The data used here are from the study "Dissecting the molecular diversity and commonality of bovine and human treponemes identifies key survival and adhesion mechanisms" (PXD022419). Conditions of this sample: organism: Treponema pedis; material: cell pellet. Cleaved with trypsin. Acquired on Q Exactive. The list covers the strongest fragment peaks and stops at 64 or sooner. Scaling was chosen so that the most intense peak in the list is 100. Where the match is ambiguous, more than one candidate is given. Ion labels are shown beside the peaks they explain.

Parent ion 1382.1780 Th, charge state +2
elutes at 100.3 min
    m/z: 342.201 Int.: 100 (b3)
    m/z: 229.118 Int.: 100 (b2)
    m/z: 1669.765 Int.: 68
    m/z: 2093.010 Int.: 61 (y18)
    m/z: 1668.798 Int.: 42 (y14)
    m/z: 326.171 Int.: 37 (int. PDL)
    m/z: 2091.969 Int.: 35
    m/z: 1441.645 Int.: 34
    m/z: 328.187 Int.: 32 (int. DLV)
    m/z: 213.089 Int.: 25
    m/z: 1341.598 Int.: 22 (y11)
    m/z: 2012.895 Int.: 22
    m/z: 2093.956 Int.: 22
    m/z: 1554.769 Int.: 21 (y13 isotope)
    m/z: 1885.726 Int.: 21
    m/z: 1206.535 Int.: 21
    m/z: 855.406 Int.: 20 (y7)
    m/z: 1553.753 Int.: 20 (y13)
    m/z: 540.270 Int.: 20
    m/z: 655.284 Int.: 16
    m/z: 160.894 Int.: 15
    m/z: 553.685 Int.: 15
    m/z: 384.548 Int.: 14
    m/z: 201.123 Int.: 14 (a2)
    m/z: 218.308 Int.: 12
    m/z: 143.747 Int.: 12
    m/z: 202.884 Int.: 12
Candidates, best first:
  IDLVDDPDLVDLVEEEVRETLSSY | 0.90
Modified residues: none | Chemical formula: C120H191N27O47 | Calculated mass: 2762.3386 Da | Precursor error: +1.0 ppm | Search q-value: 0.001 | Protein match: Elongation factor Tu (tuf, S5ZR24) | Neutral mass: 2762.341 Da | Order not fixed by the main ion series: I1-D2, V4-D6, P7-V10, L12-V13, E14-V17, R18-Y24